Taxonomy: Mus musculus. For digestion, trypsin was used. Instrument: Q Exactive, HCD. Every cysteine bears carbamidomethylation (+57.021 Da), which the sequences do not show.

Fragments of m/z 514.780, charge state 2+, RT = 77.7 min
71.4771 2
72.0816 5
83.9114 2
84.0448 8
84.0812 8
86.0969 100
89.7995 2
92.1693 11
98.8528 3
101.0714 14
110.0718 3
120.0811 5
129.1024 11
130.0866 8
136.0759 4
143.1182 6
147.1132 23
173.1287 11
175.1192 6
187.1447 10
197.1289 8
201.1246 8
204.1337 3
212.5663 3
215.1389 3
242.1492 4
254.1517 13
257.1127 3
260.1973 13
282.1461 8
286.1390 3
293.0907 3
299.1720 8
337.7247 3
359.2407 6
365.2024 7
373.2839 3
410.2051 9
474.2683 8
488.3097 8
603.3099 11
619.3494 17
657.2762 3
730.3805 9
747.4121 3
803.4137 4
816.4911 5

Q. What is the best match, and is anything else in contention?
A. (-17.03)-QGLQMDILK
Confidence: 99%

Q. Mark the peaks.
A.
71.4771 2 n/a
72.0816 5 n/a
83.9114 2 n/a
84.0448 8 a1
84.0812 8 immonium K-NH3
86.0969 100 immonium L/I
89.7995 2 n/a
92.1693 11 n/a
98.8528 3 n/a
101.0714 14 immonium Q
110.0718 3 n/a
120.0811 5 n/a
129.1024 11 y1-H2O
130.0866 8 y1-NH3
136.0759 4 n/a
143.1182 6 n/a
147.1132 23 y1
173.1287 11 n/a
175.1192 6 n/a
187.1447 10 n/a
197.1289 8 n/a
201.1246 8 n/a
204.1337 3 n/a
212.5663 3 n/a
215.1389 3 n/a
242.1492 4 internal LQ
254.1517 13 a3
257.1127 3 n/a
260.1973 13 y2
282.1461 8 b3
286.1390 3 n/a
293.0907 3 n/a
299.1720 8 internal GLQ
337.7247 3 n/a
359.2407 6 n/a
365.2024 7 y6-H2O++
373.2839 3 y3
410.2051 9 b4
474.2683 8 n/a
488.3097 8 y4
603.3099 11 n/a
619.3494 17 y5
657.2762 3 n/a
730.3805 9 y6-NH3
747.4121 3 y6
803.4137 4 n/a
816.4911 5 n/a

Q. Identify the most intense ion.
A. What appears at m/z 86.0969 is immonium L/I, namely the immonium ion of leucine or isoleucine.

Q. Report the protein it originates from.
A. Vesicular inhibitory amino acid transporter (Slc32a1, O35633), residues 56 to 64.

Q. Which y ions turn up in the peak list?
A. y1, y2, y3, y4, y5 and y6.

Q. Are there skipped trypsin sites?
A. No site was missed.